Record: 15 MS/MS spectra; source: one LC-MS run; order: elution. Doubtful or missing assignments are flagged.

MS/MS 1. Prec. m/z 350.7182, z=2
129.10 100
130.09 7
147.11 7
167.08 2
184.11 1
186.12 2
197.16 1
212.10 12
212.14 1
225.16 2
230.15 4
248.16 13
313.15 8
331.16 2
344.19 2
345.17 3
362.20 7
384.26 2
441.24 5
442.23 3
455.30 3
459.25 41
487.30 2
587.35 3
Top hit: KLPAGSK
Confidence: 0.80
Matched peaks: [(129.10, "y1-H2O"), (130.09, "y1-NH3"), (147.11, "y1"), (225.16, "b2-NH3"), (313.15, "int. PAGS"), (344.19, "y4-H2O"), (345.17, "y4-NH3"), (362.20, "y4"), (441.24, "y5-H2O"), (442.23, "y5-NH3"), (459.25, "y5")]

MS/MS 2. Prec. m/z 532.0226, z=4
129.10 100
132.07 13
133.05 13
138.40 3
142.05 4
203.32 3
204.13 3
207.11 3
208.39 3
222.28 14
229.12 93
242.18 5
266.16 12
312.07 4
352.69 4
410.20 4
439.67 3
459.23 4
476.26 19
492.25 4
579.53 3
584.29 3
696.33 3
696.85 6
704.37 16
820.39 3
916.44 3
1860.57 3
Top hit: KLADFEKTAMELSSQLEGK
Confidence: 0.60
Matched peaks: [(129.10, "y1-H2O"), (204.13, "y2"), (242.18, "b2"), (352.69, "b6 2+"), (704.37, "b6")]

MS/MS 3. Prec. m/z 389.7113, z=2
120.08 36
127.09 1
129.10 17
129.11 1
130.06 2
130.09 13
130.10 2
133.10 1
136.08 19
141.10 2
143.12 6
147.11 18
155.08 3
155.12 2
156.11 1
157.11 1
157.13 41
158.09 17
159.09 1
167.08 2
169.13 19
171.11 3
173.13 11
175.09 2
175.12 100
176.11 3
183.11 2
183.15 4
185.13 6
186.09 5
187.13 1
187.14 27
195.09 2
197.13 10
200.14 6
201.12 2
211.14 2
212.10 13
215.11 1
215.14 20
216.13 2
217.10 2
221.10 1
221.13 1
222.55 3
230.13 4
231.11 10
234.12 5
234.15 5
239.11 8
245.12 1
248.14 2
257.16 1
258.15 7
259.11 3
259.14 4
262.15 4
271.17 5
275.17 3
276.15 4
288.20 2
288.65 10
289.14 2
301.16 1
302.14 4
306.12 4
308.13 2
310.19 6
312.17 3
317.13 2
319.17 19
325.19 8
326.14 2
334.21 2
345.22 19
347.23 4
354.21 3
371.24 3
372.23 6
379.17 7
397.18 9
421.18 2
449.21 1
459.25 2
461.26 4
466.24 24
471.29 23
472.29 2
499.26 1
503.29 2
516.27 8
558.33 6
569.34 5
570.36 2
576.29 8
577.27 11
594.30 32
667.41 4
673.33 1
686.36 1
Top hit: AIQFGSR
Confidence: 0.85
Monoisotopic mass: 777.4133 Da; Explained intensity: 43%; Protein match: Asparagine synthetase domain-containing protein 1 (Asnsd1, Q8BFS9)
Matched peaks: [(120.08, "immonium F"), (129.11, "immonium R"), (157.11, "y1-H2O"), (157.13, "a2"), (158.09, "y1-NH3"), (175.12, "y1"), (185.13, "b2"), (245.12, "y2-NH3"), (262.15, "y2"), (288.65, "y5-H2O 2+"), (289.14, "y5-NH3 2+"), (301.16, "y3-H2O"), (302.14, "y3-NH3"), (319.17, "y3"), (449.21, "y4-NH3"), (466.24, "y4"), (499.26, "b5-H2O"), (576.29, "y5-H2O"), (577.27, "y5-NH3"), (594.30, "y5")]

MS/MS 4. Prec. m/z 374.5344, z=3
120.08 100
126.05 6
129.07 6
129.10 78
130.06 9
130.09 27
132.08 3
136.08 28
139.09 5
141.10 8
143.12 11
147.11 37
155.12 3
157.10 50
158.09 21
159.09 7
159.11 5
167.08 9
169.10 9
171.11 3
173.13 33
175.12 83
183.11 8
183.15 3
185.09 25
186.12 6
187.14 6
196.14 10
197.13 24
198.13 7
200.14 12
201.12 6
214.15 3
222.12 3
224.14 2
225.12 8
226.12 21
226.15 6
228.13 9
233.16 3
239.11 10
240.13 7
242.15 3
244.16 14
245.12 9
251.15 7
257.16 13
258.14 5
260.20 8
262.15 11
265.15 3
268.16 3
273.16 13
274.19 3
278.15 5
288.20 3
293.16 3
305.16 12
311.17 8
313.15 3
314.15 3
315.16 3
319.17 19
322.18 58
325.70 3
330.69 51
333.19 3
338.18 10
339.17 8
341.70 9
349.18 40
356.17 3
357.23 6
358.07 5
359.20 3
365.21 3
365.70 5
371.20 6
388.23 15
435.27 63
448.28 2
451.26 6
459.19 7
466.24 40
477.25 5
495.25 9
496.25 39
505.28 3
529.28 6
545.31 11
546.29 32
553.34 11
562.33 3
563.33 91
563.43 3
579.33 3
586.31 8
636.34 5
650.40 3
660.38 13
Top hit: EKAPSLFSSR
Confidence: 0.99
Monoisotopic mass: 1120.5877 Da; Explained intensity: 23%
Matched peaks: [(120.08, "immonium F"), (158.09, "y1-NH3"), (175.12, "y1"), (240.13, "b2-H2O"), (245.12, "y2-NH3"), (258.14, "b2"), (262.15, "y2"), (311.17, "b3-H2O"), (349.18, "y3"), (495.25, "b5-H2O"), (496.25, "y4")]

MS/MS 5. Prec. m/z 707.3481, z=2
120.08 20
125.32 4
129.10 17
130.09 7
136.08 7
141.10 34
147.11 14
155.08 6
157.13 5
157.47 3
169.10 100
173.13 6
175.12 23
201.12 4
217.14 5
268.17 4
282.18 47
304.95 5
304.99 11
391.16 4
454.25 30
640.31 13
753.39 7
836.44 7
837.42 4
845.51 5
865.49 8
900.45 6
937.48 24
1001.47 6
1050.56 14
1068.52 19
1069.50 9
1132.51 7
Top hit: PAIMTM[+15.9949]LADHAAR
Confidence: 0.98
Monoisotopic mass: 1412.6904 Da; Explained intensity: 65%; Protein match: Exportin-1 (Xpo1, Q6P5F9)
Matched peaks: [(141.10, "a2"), (169.10, "b2"), (175.12, "y1"), (282.18, "b3"), (454.25, "y4"), (640.31, "y6"), (753.39, "y7"), (836.44, "y8-CH4SO"), (937.48, "y9-CH4SO"), (1001.47, "y9"), (1068.52, "y10-CH4SO"), (1132.51, "y10")]

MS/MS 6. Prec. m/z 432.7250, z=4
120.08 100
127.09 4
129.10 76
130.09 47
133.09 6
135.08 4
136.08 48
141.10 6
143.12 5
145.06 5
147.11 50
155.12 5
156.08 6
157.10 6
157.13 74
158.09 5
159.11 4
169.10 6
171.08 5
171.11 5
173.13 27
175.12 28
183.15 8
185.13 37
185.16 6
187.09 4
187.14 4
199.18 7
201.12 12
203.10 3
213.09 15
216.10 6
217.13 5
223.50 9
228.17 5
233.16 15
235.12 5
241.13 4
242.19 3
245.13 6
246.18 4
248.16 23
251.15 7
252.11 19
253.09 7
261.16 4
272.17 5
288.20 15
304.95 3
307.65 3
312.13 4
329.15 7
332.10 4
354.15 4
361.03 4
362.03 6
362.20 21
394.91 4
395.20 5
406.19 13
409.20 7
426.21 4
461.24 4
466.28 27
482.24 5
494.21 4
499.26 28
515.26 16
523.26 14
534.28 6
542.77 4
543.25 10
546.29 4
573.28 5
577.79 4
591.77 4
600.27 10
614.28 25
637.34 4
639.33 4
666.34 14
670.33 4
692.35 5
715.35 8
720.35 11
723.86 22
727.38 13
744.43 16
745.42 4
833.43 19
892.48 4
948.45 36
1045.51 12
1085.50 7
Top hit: unidentified

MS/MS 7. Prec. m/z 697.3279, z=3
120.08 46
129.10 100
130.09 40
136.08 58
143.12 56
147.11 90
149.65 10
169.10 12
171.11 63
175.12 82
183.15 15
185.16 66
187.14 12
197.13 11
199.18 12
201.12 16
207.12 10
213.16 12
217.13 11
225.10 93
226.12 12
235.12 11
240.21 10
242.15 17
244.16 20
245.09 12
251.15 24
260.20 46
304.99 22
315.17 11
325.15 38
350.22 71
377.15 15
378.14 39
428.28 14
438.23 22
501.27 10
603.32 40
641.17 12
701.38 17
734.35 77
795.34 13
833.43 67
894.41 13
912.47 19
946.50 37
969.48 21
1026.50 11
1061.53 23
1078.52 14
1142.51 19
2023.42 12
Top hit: unassigned

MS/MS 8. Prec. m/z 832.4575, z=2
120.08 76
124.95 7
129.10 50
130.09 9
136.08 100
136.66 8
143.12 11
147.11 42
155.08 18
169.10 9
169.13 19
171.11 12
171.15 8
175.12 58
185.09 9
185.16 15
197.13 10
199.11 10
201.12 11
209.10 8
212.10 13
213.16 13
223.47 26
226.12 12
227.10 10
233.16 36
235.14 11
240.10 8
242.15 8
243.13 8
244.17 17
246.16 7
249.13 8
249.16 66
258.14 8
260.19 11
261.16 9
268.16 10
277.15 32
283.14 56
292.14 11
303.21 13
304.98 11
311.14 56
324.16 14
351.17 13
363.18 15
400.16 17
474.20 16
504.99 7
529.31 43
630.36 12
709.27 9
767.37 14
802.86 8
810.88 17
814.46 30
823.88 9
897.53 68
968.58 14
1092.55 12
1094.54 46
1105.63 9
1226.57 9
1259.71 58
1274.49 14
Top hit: YLQPGHAPALLENLK
Confidence: 0.90
Monoisotopic mass: 1662.9093 Da; Explained intensity: 36%; Protein match: MORC family CW-type zinc finger protein 1 (Morc1, Q9WVL5)
Matched peaks: [(129.10, "y1-H2O"), (130.09, "y1-NH3"), (136.08, "immonium Y"), (147.11, "y1"), (249.16, "a2"), (260.19, "y2"), (277.15, "b2"), (292.14, "int. PGH"), (363.18, "int. PGHA"), (630.36, "y12 2+"), (767.37, "b7"), (897.53, "y8"), (968.58, "y9"), (1105.63, "y10"), (1259.71, "y12")]

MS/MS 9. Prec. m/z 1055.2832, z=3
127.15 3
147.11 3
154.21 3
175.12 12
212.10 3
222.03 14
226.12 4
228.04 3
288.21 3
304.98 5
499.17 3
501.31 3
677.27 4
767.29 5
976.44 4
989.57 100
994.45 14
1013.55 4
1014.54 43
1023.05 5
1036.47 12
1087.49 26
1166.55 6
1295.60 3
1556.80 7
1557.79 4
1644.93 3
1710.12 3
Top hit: none found

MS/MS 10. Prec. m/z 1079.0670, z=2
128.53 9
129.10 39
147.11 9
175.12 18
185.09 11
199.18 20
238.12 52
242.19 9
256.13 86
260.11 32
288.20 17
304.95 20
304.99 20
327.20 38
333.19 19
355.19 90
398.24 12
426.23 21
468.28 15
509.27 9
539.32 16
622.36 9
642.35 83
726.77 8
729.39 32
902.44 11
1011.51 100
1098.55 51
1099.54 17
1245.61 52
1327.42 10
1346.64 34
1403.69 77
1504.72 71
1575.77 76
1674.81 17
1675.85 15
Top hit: unidentified

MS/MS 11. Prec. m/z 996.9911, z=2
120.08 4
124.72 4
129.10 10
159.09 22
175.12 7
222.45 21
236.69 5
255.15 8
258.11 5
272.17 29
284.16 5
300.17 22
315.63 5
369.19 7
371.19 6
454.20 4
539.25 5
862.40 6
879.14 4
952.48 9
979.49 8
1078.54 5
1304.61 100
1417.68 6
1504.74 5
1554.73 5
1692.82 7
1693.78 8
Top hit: unknown

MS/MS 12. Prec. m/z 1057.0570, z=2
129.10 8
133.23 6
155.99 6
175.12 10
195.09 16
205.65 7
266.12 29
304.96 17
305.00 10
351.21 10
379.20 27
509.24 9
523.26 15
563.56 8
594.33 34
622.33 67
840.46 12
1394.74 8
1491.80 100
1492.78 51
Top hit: HGAISGVPPASLWPTPEQLR
Confidence: 0.90
Monoisotopic mass: 2112.1116 Da; Explained intensity: 73%; Protein match: Large ribosomal subunit protein mL64 (Gadd45gip1, Q9CR59)
Matched peaks: [(175.12, "y1"), (195.09, "b2"), (266.12, "b3"), (351.21, "a4"), (379.20, "b4"), (523.26, "b6"), (594.33, "a7"), (622.33, "b7"), (840.46, "y7"), (1394.74, "y12"), (1491.80, "y13")]

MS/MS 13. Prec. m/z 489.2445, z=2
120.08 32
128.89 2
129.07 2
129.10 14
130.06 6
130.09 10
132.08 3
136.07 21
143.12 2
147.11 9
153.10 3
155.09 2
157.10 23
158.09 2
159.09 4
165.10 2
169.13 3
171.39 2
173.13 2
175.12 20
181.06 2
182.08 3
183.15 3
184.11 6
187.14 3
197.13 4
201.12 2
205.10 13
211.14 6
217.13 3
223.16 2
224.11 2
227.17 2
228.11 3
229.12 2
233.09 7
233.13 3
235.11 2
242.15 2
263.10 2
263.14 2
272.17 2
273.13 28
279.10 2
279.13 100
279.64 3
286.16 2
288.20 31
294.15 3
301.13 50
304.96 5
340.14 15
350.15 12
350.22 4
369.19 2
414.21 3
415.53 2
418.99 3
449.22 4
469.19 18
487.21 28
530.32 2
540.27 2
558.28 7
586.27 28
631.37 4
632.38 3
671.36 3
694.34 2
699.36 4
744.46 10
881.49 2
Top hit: not identified

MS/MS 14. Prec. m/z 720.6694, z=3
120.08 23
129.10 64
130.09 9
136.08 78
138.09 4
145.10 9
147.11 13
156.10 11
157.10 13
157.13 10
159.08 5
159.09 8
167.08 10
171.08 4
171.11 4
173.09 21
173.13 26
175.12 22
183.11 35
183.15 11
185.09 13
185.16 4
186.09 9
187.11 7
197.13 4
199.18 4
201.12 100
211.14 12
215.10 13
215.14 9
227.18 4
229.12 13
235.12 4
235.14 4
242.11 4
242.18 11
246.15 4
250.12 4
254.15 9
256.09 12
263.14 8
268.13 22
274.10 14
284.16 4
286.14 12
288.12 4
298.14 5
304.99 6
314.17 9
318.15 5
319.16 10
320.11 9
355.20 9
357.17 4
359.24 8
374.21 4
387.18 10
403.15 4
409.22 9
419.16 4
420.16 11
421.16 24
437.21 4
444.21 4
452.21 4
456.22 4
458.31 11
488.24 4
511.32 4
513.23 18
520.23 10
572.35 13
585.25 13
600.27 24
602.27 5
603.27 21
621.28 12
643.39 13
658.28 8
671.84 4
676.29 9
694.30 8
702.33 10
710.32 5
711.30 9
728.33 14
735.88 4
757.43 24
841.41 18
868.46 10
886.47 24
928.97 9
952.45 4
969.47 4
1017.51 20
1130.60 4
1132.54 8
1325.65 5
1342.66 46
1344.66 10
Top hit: unidentified

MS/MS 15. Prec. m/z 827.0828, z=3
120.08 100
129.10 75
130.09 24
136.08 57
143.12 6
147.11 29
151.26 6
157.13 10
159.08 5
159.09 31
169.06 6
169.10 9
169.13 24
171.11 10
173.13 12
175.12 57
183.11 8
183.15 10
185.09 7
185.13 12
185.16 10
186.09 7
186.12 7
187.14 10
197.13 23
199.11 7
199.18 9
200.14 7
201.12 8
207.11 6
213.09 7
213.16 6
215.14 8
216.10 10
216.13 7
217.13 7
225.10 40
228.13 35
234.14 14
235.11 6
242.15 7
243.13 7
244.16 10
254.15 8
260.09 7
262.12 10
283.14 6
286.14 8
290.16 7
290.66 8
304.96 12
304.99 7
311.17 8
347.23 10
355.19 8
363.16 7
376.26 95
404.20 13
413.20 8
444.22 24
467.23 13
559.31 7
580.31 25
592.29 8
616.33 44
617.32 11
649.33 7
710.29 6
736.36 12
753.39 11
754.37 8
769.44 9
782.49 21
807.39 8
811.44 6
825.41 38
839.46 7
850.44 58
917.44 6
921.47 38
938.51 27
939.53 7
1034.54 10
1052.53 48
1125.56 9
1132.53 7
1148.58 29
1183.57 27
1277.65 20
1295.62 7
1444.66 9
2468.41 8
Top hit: unassigned

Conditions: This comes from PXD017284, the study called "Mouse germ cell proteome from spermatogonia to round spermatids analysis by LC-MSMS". The sample comes from Mus musculus. Lysis in urea/thiourea/SDS buffer, DTT reduction, IAM alkylation, trypsin digestion; high-pH reversed-phase fractionation into five fractions; Ultimate 3000 nanoLC with Q Exactive HF data-dependent MS/MS. The sample: material: male germ cells; fraction: fraction 4. Peptides were generated by digestion with trypsin. Mass spectrometer Q Exactive HF, fragmentation HCD.